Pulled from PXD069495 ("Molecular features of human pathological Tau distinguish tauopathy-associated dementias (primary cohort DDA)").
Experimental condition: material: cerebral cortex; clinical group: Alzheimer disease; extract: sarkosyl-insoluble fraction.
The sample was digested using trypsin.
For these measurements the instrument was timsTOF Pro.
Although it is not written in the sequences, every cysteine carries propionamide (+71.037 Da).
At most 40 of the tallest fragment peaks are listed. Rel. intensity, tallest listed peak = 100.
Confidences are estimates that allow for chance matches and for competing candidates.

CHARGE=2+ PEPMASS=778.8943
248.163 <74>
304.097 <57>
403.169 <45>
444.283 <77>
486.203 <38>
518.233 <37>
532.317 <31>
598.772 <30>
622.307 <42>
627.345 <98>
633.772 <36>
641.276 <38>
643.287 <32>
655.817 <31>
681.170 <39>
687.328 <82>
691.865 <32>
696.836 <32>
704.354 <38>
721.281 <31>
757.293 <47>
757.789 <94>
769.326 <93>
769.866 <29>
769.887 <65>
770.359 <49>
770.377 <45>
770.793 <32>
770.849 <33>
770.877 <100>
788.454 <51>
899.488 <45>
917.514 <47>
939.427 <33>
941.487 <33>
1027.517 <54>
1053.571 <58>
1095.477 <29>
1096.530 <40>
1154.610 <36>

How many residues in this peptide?
Number of residues: 14.

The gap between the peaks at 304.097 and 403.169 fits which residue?
The separation is 99.072, consistent with valine (V) at residue mass 99.068.

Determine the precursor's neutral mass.
Applying (m/z − 1.00728) × 2 yields 1555.774 Da.

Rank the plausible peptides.
CEVTHQGLSSPVTK (very strong, 99%)

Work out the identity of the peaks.
y_2	248.16
b_2	304.10
b_3	403.17
y_4	444.28
b_4-H2O	486.20
y_12++	627.35
b_5	641.28
y_13++	691.87
b_13-H2O++	696.84
b_6	769.33
parent-H2O++	769.89
parent-NH3++	770.38
y_8	788.45
y_9-NH3	899.49
b_8	939.43
y_10	1053.57
b_10-H2O	1095.48
y_11	1154.61

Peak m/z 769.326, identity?
The ion observed at m/z 769.326 is b_6. It represents the first 6 residues (CEVTHQ), charge 1+.

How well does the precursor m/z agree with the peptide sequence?
m/z calculated: 778.8905. Resulting error: +4.9 ppm.

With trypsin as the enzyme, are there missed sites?
Missed cleavages: none.

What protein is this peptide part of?
Immunoglobulin kappa constant (IGKC, P01834), residues 87 to 100; the same sequence is also encoded elsewhere (other genes: 1).